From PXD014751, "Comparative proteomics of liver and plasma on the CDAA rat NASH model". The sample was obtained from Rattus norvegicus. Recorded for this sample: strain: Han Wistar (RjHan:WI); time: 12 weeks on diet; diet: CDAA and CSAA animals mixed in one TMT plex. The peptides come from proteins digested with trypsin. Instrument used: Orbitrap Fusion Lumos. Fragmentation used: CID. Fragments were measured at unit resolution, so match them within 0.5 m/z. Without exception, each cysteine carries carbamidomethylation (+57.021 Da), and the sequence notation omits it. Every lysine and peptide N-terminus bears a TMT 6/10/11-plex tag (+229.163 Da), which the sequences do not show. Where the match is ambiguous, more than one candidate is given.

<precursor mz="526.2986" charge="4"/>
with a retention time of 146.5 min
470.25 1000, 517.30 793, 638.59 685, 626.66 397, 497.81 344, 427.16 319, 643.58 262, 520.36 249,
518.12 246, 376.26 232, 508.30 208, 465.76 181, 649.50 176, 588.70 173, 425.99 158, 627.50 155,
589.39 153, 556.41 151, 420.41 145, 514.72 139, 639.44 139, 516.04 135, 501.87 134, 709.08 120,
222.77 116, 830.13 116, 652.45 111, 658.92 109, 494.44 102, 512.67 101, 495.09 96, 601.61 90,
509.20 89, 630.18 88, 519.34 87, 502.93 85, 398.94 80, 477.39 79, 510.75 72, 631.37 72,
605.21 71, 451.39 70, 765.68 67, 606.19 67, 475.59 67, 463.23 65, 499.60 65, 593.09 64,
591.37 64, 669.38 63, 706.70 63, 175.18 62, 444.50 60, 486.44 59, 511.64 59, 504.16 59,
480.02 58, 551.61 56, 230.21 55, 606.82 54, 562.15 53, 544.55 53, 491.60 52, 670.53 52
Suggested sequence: SAEIRDAETTLLELRR, high
Modified residues: only the fixed ones | Molecular formula: C86[13C]4H157N26[15N]O30 | Calculated mass: 2101.1694 Da | Precursor mass error: -2.0 ppm | Explained intensity: 25% | Bond coverage: 9 of 15 | Measured neutral mass: 2101.165 Da | Stretches of unproven order: S1-E3, A7-T10, L14-R15
Fragment annotation: y1 (175.18); y3^2 (222.77); y3 (444.50); b3 (517.30); b3 isotope (518.12); y4-NH3 (556.41); y10^2 (601.61); b4 (630.18); b10-H2O^2 or b15^3 (643.58); b10^2 (652.45); y11^2 (658.92); y5-NH3 (669.38); b11^2 (709.08); b12^2 (765.68); b13^2 (830.13)